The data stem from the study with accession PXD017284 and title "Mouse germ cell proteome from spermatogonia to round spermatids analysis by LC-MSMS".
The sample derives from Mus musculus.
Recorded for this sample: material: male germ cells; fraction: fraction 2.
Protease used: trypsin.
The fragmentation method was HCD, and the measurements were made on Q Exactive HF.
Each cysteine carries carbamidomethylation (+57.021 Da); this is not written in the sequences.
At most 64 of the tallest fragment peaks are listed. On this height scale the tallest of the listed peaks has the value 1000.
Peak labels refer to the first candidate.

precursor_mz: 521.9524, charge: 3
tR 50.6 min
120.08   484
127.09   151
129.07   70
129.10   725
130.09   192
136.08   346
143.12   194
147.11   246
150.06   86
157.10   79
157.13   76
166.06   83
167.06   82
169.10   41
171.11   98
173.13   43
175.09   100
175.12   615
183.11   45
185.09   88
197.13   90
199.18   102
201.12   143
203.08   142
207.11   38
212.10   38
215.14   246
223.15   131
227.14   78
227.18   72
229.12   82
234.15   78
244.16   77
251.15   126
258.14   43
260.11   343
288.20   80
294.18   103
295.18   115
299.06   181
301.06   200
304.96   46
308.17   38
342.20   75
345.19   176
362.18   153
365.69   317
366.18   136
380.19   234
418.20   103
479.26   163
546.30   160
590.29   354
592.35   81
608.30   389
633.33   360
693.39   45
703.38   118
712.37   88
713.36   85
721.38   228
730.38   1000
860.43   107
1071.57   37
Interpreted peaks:
  175.12 y1 +R
  418.20 y3 +QD
  546.30 y4 +K
  633.33 y5 +S
  730.38 y6 +P
  365.69 y6++
  1071.57 y9 +N[+0.9840]LI
  380.19 b3 +ELH
  608.30 b5 +IN[+0.9840]
  721.38 b6 +L
  712.37 y6-H2O
  713.36 y6-NH3
  362.18 b3-H2O
  590.29 b5-H2O
  703.38 b6-H2O
  215.14 a2
  693.39 a6
  157.10 int(PS-CO)
  185.09 int(PS)
  199.18 int(LI-CO)
  201.12 int(IN[+0.9840]-CO)
  223.15 int(LH-CO)
  227.18 int(LI)
  229.12 int(IN[+0.9840])
  251.15 int(LH)
  342.20 int(IN[+0.9840]L)
  366.18 int(HIN[+0.9840])
  479.26 int(LHIN[+0.9840])
Best match: ELHIN[+0.9840]LIPSKQDR (99%)
Mods: deamidation on N5; Chemical formula: C68H114N20O22; Theoretical neutral mass: 1562.8417 Da; Intensity explained: 53%; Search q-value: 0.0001; Protein: Heat shock protein HSP 90-alpha (Hsp90aa1, P07901); Measured neutral mass: 1562.835 Da; Residues whose order the peaks leave open: E1-H3, Q11-D12